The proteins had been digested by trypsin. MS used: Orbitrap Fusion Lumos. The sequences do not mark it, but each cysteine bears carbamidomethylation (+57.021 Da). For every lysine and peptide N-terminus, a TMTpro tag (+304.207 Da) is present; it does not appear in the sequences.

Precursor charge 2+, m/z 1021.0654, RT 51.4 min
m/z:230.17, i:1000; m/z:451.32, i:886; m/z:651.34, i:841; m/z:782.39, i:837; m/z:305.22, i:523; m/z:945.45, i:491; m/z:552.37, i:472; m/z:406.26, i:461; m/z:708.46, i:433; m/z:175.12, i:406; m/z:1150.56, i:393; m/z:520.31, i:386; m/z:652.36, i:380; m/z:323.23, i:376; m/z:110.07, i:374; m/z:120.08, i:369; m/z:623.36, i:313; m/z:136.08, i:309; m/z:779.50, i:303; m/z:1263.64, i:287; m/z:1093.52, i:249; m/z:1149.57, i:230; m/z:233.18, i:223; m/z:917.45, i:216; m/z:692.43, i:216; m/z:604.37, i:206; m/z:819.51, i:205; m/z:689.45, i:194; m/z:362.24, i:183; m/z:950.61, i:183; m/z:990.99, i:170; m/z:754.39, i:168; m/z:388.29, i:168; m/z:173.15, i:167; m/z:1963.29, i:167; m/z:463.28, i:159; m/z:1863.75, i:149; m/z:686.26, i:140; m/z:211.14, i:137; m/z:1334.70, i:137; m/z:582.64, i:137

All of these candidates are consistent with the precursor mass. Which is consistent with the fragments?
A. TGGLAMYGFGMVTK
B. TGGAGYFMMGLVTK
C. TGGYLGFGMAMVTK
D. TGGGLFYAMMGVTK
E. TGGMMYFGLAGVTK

Answer: E, TGGMMYFGLAGVTK. Per candidate, the matched b and y ions number 5 for A, 5 for B, 5 for C, 6 for D and 10 for E.

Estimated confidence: 0.99
Ions assigned:
120.08,imm F
136.08,imm Y
305.22,tag ion
406.26,b1
451.32,y1
463.28,b2
520.31,b3
552.37,y2
651.34,b4
708.46,y4
779.50,y5
782.39,b5
917.45,a6
945.45,b6